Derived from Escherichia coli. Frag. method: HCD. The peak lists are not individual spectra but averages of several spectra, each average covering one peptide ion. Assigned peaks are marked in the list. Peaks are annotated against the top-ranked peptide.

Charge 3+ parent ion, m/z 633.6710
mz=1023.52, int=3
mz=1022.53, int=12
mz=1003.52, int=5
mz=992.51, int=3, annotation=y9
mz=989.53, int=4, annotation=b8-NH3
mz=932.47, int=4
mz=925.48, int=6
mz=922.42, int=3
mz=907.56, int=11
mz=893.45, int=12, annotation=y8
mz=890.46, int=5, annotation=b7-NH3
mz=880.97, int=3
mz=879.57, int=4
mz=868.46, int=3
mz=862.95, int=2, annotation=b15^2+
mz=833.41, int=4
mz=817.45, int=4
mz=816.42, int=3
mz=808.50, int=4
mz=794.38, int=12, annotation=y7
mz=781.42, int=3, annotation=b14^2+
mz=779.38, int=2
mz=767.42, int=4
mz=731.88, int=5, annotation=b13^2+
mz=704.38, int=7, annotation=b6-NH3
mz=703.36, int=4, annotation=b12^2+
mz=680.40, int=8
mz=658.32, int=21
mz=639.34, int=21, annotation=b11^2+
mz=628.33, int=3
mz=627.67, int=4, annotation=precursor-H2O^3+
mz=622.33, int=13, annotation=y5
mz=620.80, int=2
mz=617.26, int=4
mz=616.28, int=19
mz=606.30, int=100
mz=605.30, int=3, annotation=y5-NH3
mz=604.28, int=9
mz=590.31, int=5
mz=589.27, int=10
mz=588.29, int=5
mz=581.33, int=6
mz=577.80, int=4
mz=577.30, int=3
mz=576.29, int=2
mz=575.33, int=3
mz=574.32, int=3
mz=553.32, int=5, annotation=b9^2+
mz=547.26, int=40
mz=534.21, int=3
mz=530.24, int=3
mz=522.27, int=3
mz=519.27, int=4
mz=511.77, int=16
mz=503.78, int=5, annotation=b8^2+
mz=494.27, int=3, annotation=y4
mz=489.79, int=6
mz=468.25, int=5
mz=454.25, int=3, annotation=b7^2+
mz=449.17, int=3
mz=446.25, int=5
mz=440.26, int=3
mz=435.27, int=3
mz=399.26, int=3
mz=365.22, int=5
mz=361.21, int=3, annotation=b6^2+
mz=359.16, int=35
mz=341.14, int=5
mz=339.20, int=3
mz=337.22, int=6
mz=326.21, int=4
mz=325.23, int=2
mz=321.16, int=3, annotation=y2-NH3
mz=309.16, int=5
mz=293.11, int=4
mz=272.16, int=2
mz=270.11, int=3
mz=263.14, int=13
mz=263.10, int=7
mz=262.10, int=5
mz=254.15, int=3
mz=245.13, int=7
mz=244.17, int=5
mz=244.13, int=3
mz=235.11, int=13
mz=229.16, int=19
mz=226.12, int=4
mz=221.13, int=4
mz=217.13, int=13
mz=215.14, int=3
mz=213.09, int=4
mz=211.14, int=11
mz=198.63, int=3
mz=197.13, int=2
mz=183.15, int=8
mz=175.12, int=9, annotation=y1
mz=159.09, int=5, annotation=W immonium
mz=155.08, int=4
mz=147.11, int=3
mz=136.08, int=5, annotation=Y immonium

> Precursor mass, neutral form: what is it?
1897.991 Da [(m/z − 1.00728) × 3].

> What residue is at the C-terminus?
Arginine [R].

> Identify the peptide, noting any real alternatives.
{"E(pyro)RRPLSWVVGDQGVYR": "very high"}

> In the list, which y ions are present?
y1, y4, y5, y7, y8 and y9.

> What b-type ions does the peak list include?
b6, b7, b8, b9, b11, b12, b13, b14 and b15.

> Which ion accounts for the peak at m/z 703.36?
What appears at m/z 703.36 is b12^2+, namely the first 12 residues (ERRPLSWVVGDQ), charge 2+.